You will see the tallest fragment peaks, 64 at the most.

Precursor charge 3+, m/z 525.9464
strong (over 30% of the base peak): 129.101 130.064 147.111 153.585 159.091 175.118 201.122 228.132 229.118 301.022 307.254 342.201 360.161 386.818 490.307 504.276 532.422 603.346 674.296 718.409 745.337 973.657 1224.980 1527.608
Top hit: KDLSDDALLDLMVK [high]
Mods: none; Molecular formula: C68H118N16O24S; Monoisotopic mass: 1574.8226 Da; Bond coverage: 5 of 13; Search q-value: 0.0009; Taxon: Nitrospira moscoviensis
Labelled peaks: 147.111 is y_1 | 490.307 is y_4 | 718.409 is y_6 | 674.296 is b_6 | 745.337 is b_7 | 129.101 is y_1-H2O | 342.201 is internal LLD

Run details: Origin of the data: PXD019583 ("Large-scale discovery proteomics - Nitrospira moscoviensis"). The sample derives from Nitrospira moscoviensis. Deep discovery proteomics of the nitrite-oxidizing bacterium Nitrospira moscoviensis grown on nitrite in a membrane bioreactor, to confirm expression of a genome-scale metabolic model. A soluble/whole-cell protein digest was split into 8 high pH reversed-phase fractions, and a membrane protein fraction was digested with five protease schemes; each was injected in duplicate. Protein cleavage by trypsin. The mass spectrometer used for acquisition was Q Exactive.